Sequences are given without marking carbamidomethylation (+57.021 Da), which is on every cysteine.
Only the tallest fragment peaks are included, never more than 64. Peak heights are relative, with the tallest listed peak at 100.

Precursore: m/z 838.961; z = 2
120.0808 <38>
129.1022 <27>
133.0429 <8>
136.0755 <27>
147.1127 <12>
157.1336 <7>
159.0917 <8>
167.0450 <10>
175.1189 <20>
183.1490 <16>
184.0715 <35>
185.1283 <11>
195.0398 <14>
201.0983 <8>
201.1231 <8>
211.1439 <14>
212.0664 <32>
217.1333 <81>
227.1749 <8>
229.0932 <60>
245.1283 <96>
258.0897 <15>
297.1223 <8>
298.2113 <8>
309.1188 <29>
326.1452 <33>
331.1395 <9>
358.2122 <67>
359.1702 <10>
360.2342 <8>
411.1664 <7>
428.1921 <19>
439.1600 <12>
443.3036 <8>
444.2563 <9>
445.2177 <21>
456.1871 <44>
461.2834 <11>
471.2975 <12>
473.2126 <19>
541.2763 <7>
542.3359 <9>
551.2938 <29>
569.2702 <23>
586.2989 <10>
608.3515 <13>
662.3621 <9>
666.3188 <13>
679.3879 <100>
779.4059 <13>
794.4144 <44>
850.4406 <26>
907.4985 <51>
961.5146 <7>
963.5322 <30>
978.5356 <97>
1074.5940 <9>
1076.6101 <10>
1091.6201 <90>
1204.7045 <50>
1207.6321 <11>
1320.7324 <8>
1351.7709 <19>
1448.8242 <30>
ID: NNPFLLALDAFTGRK
Est. probability: 99%
Modifications: none
Explained intensity: 76%
Order not shown by the fragments: G13-R14
Fragment matches:
| m/z | ion |
|---|---|
| 120.0808 | immonium F |
| 129.1022 | y1-H2O+ |
| 147.1127 | y1+ |
| 157.1336 | internal LA-CO |
| 185.1283 | internal LA |
| 201.0983 | a2+ |
| 212.0664 | b2-NH3+ |
| 217.1333 | internal PF-CO |
| 227.1749 | internal LL |
| 229.0932 | b2+ |
| 245.1283 | internal PF |
| 298.2113 | internal LLA |
| 309.1188 | b3-NH3+ |
| 326.1452 | b3+ |
| 358.2122 | internal PFL |
| 359.1702 | internal NPF |
| 360.2342 | y3+ |
| 444.2563 | y4-NH3+ |
| 445.2177 | a4+ |
| 456.1871 | b4-NH3+ |
| 461.2834 | y4+ |
| 471.2975 | internal PFLL |
| 473.2126 | b4+ |
| 542.3359 | internal PFLLA |
| 569.2702 | b5-NH3+ |
| 586.2989 | b5+ |
| 608.3515 | y5+ |
| 662.3621 | y6-NH3+ |
| 679.3879 | y6+ |
| 794.4144 | y7+ |
| 907.4985 | y8+ |
| 961.5146 | y9-NH3+ |
| 978.5356 | y9+ |
| 1074.5940 | y10-NH3+ |
| 1091.6201 | y10+ |
| 1204.7045 | y11+ |
| 1351.7709 | y12+ |
| 1448.8242 | y13+ |

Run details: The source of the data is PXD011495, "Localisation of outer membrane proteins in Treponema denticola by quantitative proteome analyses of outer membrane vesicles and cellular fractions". Organism of origin: Treponema denticola ATCC 35405. The sample was digested using trypsin. MS/MS acquired on Q Exactive.